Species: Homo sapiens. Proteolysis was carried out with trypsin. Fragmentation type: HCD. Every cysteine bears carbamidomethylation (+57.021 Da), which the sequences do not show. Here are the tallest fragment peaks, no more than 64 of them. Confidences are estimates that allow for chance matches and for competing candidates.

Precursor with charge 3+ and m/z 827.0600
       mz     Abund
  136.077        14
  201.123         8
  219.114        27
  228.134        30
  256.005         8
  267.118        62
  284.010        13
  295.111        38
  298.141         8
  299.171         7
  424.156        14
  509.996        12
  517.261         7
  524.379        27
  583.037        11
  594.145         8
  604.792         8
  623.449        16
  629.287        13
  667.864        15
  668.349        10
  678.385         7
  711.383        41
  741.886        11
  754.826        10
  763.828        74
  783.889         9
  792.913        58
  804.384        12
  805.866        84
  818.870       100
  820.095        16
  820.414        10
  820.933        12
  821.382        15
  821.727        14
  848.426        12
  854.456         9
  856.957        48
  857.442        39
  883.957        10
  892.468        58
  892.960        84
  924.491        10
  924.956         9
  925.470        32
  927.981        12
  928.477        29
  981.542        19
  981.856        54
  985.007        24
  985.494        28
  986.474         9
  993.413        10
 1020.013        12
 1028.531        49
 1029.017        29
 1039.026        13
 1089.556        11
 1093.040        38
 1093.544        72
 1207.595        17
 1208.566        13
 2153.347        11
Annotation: {"y20^2+ M+1": 1093.544, "a2": 267.118, "y16^2+": 892.468, "y14^2+": 792.913, "y19^2+": 1028.531, "y15^2+": 856.957, "y13^2+": 711.383, "b2": 295.111, "y20^2+": 1093.040, "y18^2+": 985.007, "parent-17^3+": 821.382, "y12^2+": 667.864, "b3": 424.156, "Y immonium": 136.077, "y15-17^2+": 848.426, "y17^2+": 927.981, "y19-17^2+": 1020.013, "y16-17^2+": 883.957, "y8": 924.491, "internal PEA": 298.141}
What it could be:
  YMESNAAQYSPEALASIQNHVR 0.90
Chemical formula: C106H163N31O36S
Precursor mass error: -0.6 ppm
Precursor neutral mass: 2478.158 Da
Order taken from the database: Y1-M2, P11-L14, A15-R22